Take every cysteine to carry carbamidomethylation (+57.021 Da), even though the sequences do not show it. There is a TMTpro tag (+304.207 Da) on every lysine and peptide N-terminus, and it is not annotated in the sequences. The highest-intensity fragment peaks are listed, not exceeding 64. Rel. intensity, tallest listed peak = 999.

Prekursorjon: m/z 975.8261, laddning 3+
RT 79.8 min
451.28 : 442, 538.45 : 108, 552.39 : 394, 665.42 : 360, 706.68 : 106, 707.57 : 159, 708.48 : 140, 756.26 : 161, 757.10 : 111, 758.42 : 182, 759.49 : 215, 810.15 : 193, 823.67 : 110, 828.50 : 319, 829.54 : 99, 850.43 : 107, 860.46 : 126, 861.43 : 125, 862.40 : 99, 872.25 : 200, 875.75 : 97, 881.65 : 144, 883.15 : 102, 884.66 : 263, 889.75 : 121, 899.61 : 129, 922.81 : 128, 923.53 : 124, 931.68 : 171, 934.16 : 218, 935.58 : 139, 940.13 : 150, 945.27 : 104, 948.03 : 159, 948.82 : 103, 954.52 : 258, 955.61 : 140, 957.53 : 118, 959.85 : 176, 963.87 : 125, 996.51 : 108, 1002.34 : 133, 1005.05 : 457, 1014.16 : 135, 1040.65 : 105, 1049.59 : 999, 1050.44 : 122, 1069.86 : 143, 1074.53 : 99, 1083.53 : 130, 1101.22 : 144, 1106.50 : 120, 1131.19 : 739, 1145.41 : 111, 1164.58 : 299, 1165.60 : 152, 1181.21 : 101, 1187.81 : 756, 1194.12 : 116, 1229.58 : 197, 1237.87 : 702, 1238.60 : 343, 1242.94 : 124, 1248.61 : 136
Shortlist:
- NISCAAQDPEDLCTFAYITK - highly likely
PTMs: only the fixed ones; Chemical formula: C115[13C]14H203N27[15N]4O41S2; Share of listed intensity explained: 50%; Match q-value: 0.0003; Precursor neutral mass: 2924.456 Da
What each peak is:
451.28 : 442 y1, 538.45 : 108 unknown, 552.39 : 394 y2, 665.42 : 360 y3, 706.68 : 106 unknown, 707.57 : 159 unknown, 708.48 : 140 unknown, 756.26 : 161 unknown, 757.10 : 111 unknown, 758.42 : 182 unknown, 759.49 : 215 unknown, 810.15 : 193 b12 2+, 823.67 : 110 unknown, 828.50 : 319 y4, 829.54 : 99 y4 isotope, 850.43 : 107 b5, 860.46 : 126 unknown, 861.43 : 125 unknown, 862.40 : 99 unknown, 872.25 : 200 unknown, 875.75 : 97 unknown, 881.65 : 144 y12 2+, 883.15 : 102 unknown, 884.66 : 263 unknown, 889.75 : 121 unknown, 899.61 : 129 y5, 922.81 : 128 unknown, 923.53 : 124 unknown, 931.68 : 171 unknown, 934.16 : 218 unknown, 935.58 : 139 unknown, 940.13 : 150 unknown, 945.27 : 104 unknown, 948.03 : 159 unknown, 948.82 : 103 unknown, 954.52 : 258 unknown, 955.61 : 140 unknown, 957.53 : 118 unknown, 959.85 : 176 unknown, 963.87 : 125 unknown, 996.51 : 108 unknown, 1002.34 : 133 unknown, 1005.05 : 457 b15-H2O 2+, 1014.16 : 135 b15 2+, 1040.65 : 105 b16-H2O 2+, 1049.59 : 999 b16 2+ or b7, 1050.44 : 122 unknown, 1069.86 : 143 unknown, 1074.53 : 99 y16 2+, 1083.53 : 130 unknown, 1101.22 : 144 unknown, 1106.50 : 120 unknown, 1131.19 : 739 b17 2+, 1145.41 : 111 unknown, 1164.58 : 299 b8, 1165.60 : 152 b8 isotope, 1181.21 : 101 unknown, 1187.81 : 756 b18 2+, 1194.12 : 116 unknown, 1229.58 : 197 unknown, 1237.87 : 702 b19 2+, 1238.60 : 343 unknown, 1242.94 : 124 unknown, 1248.61 : 136 unknown

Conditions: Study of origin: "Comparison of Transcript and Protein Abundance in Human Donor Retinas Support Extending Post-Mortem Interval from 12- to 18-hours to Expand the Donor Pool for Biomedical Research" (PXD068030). Sample origin: Homo sapiens. Conditions of this sample: material: retina (macular punch inferior to fovea); mixed in multiplex: post-mortem interval 12 h and 18 h, 7 donors; fraction: high pH fraction 27% acetonitrile. Proteolysis was carried out with trypsin. The instrument in this experiment was Orbitrap Eclipse; ions were fragmented by CID. Fragments were measured at unit resolution, so match them within 0.5 m/z.